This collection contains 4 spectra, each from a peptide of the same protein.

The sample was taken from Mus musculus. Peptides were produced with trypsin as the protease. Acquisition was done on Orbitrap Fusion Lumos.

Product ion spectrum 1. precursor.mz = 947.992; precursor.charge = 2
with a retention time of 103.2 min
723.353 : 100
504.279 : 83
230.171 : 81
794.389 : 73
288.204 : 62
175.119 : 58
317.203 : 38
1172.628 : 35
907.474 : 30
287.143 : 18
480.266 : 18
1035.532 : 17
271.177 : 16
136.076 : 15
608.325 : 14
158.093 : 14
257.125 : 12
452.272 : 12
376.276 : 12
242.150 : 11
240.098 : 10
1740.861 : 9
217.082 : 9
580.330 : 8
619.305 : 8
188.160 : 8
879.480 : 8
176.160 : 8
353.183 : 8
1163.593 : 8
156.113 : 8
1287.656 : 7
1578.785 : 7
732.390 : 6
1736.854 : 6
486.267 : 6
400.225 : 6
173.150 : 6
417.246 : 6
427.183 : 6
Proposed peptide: (+229.16)-SYQDAIQQLDSELR 0.99
Ion assignments:
* 136.076 = Imm-Y
* 158.093 = y1-NH3+
* 175.119 = y1+
* 217.082 = internal SE
* 230.171 = whole tag
* 242.150 = internal IQ
* 257.125 = internal QQ
* 271.177 = y2-NH3+
* 288.204 = y2+
* 317.203 = b1+
* 417.246 = y3+
* 452.272 = a2+
* 480.266 = b2+
* 486.267 = y4-H2O+
* 504.279 = y4+
* 580.330 = a3+
* 608.325 = b3+
* 619.305 = y5+
* 723.353 = b4+
* 732.390 = y6+
* 794.389 = b5+
* 879.480 = a6+
* 907.474 = b6+
* 1035.532 = b7+
* 1163.593 = b8+
* 1172.628 = y10+
* 1287.656 = y11+
* 1578.785 = y13+

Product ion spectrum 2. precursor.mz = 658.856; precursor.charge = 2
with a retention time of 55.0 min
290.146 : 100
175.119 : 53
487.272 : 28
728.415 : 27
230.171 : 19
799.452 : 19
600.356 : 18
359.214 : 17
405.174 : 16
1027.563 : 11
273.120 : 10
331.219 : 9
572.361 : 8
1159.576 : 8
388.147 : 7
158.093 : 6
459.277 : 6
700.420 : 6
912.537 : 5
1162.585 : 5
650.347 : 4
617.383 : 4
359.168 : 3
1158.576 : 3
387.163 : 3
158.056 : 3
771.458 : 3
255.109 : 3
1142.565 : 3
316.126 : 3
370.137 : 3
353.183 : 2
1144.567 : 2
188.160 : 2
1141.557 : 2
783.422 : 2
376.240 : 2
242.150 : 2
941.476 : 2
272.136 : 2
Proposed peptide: (+229.16)-EQLQALN(+0.98)DR 0.99
Ion assignments:
* 158.093 = y1-NH3+
* 175.119 = y1+
* 230.171 = whole tag
* 242.150 = internal QL
* 272.136 = y2-H2O+
* 273.120 = y2-NH3+
* 290.146 = y2+
* 331.219 = a1+
* 359.214 = b1+
* 387.163 = y3-H2O+
* 388.147 = y3-NH3+
* 405.174 = y3+
* 459.277 = a2+
* 487.272 = b2+
* 572.361 = a3+
* 600.356 = b3+
* 650.347 = precursor-NH3++
* 700.420 = a4+
* 728.415 = b4+
* 771.458 = a5+
* 799.452 = b5+
* 912.537 = b6+
* 941.476 = y8-NH3+
* 1027.563 = b7+

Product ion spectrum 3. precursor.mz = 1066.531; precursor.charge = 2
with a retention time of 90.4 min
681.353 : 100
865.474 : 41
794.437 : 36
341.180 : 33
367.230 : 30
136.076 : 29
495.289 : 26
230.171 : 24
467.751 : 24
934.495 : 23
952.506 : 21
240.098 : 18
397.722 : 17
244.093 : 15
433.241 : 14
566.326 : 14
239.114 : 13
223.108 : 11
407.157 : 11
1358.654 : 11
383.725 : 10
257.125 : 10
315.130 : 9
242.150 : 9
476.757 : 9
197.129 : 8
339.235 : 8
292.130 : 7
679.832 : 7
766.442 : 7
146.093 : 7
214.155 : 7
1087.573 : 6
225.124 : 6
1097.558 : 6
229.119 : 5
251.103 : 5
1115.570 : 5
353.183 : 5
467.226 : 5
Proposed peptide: (+229.16)-HQADIASYQDAIQQLDS 0.99
Ion assignments:
* 136.076 = Imm-Y
* 214.155 = internal IQ-CO
* 223.108 = internal SY-CO
* 229.119 = internal DI
* 230.171 = whole tag
* 242.150 = internal IQ
* 244.093 = internal QD
* 251.103 = internal SY
* 257.125 = internal QQ
* 292.130 = internal YQ
* 315.130 = internal QAD
* 339.235 = a1+
* 367.230 = b1+
* 407.157 = internal YQD
* 495.289 = b2+
* 566.326 = b3+
* 679.832 = b10++
* 681.353 = b4+
* 766.442 = a5+
* 794.437 = b5+
* 865.474 = b6+
* 934.495 = b7-H2O+
* 952.506 = b7+
* 1087.573 = a8+
* 1097.558 = b8-H2O+
* 1115.570 = b8+
* 1358.654 = b10+

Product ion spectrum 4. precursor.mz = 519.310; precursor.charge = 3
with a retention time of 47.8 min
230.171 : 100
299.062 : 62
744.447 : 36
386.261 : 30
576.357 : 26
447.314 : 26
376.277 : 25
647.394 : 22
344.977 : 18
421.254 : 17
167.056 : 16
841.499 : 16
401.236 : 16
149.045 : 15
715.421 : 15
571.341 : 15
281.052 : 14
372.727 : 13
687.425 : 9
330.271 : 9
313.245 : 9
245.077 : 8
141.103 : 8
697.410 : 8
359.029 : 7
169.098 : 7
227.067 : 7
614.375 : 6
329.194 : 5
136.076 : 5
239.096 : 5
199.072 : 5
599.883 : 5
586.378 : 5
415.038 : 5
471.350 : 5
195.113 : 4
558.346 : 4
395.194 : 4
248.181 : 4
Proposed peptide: EDIK(+229.16)PPAEAK(+229.16) 0.99
Ion assignments:
* 227.067 = b2-H2O+
* 230.171 = whole tag
* 245.077 = b2+
* 372.727 = y5++
* 376.277 = y1+
* 395.194 = internal PPAE
* 421.254 = y6++
* 447.314 = y2+
* 558.346 = y3-H2O+
* 576.357 = y3+
* 586.378 = internal DIK(+229.16)
* 599.883 = y7++
* 647.394 = y4+
* 687.425 = a4+
* 697.410 = b4-H2O+
* 715.421 = b4+
* 744.447 = y5+
* 841.499 = y6+

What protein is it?
Neurofilament heavy polypeptide (Nefh, P19246).

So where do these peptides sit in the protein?
EQLQALNDR (97-105), HQADIASYQDAIQQLDS (351-367), SYQDAIQQLDSELR (357-370), EDIKPPAEAK (799-808).

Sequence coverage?
39/1090 residues (4%).